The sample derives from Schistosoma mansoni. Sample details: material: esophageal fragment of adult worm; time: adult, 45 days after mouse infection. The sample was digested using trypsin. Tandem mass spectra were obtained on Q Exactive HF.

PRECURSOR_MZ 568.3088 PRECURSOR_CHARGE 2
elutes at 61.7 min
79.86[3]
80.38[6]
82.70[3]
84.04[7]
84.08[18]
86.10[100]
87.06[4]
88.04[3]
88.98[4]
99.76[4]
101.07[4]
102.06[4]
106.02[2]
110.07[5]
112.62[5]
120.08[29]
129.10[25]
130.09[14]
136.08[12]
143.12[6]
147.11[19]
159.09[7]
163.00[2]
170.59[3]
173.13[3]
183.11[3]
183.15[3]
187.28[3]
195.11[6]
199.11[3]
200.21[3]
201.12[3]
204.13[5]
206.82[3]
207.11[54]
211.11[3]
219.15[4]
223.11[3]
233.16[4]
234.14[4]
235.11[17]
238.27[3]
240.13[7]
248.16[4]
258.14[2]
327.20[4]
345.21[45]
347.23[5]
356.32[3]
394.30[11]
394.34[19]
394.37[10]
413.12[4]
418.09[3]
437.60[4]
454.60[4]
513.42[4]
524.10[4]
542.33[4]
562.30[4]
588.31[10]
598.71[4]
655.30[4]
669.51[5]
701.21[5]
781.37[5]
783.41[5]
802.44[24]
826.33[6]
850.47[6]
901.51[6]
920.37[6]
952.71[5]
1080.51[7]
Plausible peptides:
#1 SFVTLGWPTK, 99%
Monoisotopic mass: 1134.6073 Da; Mass error: -3.8 ppm; Matched intensity: 59%; Cleavages seen: 6 of 9; Protein's organism: Schistosoma mansoni; Measured neutral mass: 1134.603 Da; Residues whose order the peaks leave open: S1-F2, T4-L5, G6-W7
Ions assigned:
- imm(K-NH3), 84.08
- imm(L/I), 86.10
- imm(F), 120.08
- y1-H2O, 129.10
- y1-NH3, 130.09
- y1, 147.11
- imm(W), 159.09
- internal VT-CO, 173.13
- internal VT-H2O, 183.11
- internal PT, 199.11
- internal VT, 201.12
- a2, 207.11
- b2, 235.11
- y2, 248.16
- y3-H2O, 327.20
- y3, 345.21
- y5, 588.31
- y7, 802.44
- y8, 901.51